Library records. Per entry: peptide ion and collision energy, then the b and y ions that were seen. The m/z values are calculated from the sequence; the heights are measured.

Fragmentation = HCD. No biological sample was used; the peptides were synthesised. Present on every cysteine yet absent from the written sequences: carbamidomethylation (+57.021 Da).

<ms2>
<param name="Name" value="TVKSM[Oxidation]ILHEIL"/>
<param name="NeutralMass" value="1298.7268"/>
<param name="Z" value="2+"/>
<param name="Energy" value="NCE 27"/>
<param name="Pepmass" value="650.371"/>
<m_z>132.10 201.12 245.19 416.25 463.76 511.29 528.28 550.31 563.29 584.82 624.37 676.37 789.45 926.51 971.52 1055.56 1099.62</m_z>
<I>76 144 130 42 148 139 999 286 52 448 49 51 96 82 175 83 137</I>
<assignment>"y1" "b2" "y2" "b4" "b8++" "y4" "b9++" "y9++" "b5" "b10++" "y5" "b6" "b7" "b8" "y8" "b9" "y9"</assignment>
</ms2>

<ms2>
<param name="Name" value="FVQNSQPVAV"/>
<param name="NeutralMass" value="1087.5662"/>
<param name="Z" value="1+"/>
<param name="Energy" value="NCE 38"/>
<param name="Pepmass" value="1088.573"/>
<m_z>118.09 189.12 247.14 288.19 375.20 385.24 489.25 576.28 704.34 801.39</m_z>
<I>37 258 864 76 999 503 202 344 25 26</I>
<assignment>"y1" "y2" "b2" "y3" "b3" "y4" "b4" "b5" "b6" "b7"</assignment>
</ms2>

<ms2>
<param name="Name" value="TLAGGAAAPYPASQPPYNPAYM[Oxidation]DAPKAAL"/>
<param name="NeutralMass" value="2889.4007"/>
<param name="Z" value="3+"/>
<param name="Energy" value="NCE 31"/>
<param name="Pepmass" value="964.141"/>
<m_z>215.14 286.18 402.27 471.26 498.25 499.32 542.29 570.36 582.29 613.33 710.38 769.37 817.90 832.42 873.45 995.49 1041.54 1163.58 1256.63 1277.62 1440.68 1537.74 1634.79</m_z>
<I>254 77 70 93 98 486 198 213 77 398 85 69 999 136 468 144 115 437 168 80 70 190 425</I>
<assignment>"b2" "b3" "y4" "b6" "y9++" "y5" "b7" "y6" "y11++" "b8" "b9" "y14++" "y15++" "y8" "b10" "y9" "b12" "y11" "b14" "y12" "y13" "y14" "y15"</assignment>
</ms2>

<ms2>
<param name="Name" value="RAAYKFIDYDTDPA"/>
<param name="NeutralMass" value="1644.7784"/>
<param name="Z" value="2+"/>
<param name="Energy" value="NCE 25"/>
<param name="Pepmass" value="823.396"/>
<m_z>187.11 302.13 403.18 462.25 483.26 518.21 564.80 590.34 622.31 672.83 681.27 730.35 737.41 778.87 850.49 965.52 1128.58 1243.61 1344.66 1459.69</m_z>
<I>559 65 21 24 18 13 31 52 82 55 33 999 25 25 76 84 27 51 24 243</I>
<assignment>"y2" "y3" "y4" "b4" "b8++" "y5" "b9++" "b5" "b10++" "b11++" "y6" "b12++" "b6" "b13++" "b7" "b8" "b9" "b10" "b11" "b12"</assignment>
</ms2>

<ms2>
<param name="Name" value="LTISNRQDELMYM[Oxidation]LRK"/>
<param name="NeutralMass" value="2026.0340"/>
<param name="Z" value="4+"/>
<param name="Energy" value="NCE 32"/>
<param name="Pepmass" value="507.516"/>
<m_z>147.11 215.14 303.21 363.70 416.30 429.22 464.75 485.76 529.27 550.29 563.33 567.28 604.97 638.66 671.83 726.40 806.90 850.42 857.44 906.96 957.48 970.52 1057.53 1099.56 1170.61</m_z>
<I>177 604 39 241 157 178 119 106 55 38 317 399 697 329 21 682 89 999 472 38 109 80 147 21 21</I>
<assignment>"y1" "b2" "y2" "y5++" "y3" "y6++" "b8++" "y7++" "b9++" "y8++" "y4" "y13+++" "y14+++" "y15+++" "y10++" "y5" "y12++" "y13++" "y6" "y14++" "y15++" "y7" "b9" "y8" "b10"</assignment>
</ms2>

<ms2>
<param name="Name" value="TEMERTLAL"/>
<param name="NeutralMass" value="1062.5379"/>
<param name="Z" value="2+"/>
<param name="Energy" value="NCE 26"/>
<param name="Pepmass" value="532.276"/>
<m_z>132.10 203.14 231.10 702.41 833.45 861.41 932.45</m_z>
<I>438 296 450 131 999 284 372</I>
<assignment>"y1" "y2" "b2" "y6" "y7" "b7" "b8"</assignment>
</ms2>